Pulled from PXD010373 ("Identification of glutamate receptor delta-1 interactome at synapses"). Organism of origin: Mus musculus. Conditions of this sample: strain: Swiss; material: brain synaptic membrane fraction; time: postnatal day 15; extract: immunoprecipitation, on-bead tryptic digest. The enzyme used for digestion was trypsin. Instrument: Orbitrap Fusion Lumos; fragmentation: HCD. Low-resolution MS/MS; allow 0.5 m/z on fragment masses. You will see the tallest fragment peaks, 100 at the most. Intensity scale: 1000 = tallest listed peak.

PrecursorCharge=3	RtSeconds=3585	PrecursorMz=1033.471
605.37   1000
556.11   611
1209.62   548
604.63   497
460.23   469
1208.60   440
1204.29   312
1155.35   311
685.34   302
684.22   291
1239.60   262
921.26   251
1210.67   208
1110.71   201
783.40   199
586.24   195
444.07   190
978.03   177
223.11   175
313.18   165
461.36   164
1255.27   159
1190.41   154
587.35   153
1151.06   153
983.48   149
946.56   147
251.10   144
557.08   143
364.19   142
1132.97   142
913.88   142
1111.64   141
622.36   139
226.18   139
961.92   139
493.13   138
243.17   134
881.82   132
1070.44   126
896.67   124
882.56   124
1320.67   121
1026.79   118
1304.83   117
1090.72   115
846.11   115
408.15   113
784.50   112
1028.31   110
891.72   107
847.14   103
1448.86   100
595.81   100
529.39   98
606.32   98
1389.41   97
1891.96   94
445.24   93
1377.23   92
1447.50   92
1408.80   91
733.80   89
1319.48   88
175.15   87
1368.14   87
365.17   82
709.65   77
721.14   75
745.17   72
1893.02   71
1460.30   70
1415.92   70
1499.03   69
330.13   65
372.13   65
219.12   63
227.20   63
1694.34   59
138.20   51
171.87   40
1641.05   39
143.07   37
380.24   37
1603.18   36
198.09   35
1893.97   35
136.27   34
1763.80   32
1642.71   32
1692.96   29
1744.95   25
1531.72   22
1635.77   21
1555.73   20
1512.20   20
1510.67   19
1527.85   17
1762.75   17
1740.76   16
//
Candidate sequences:
1. SYLEEAPERSEGVQDAEPQSLVGS[Phospho]PSTR (confidence 0.98)
Molecular formula: C126H201N36O53P
Calculated mass: 3097.3877 Da
Protein: Rho guanine nucleotide exchange factor 12 (Arhgef12, Q8R4H2)
Position in protein: 318-345
Species: Mus musculus
Marked peaks:
y11-H3PO4 2+ or y10 2+	556.11
y11 2+	604.63
y4	460.23
y11	1208.60
y21 2+	1155.35
y7-H3PO4	685.34
y6	684.22
y11-H3PO4	1110.71
y7	783.40
y6-H3PO4	586.24
a2	223.11
y4 M+1	461.36
y23-H3PO4 2+ or y11-H2O	1190.41
y9	983.48
b2	251.10
b3	364.19
b5	622.36
b4	493.13
b16 2+	881.82
y8	896.67
y20 2+	1090.72
b15 2+	846.11
y7 M+1	784.50
y5-H3PO4 or b9-H2O 2+	529.39
b13	1447.50
y13	1408.80
y1	175.15
y25 2+	1368.14
imm(Y)	136.27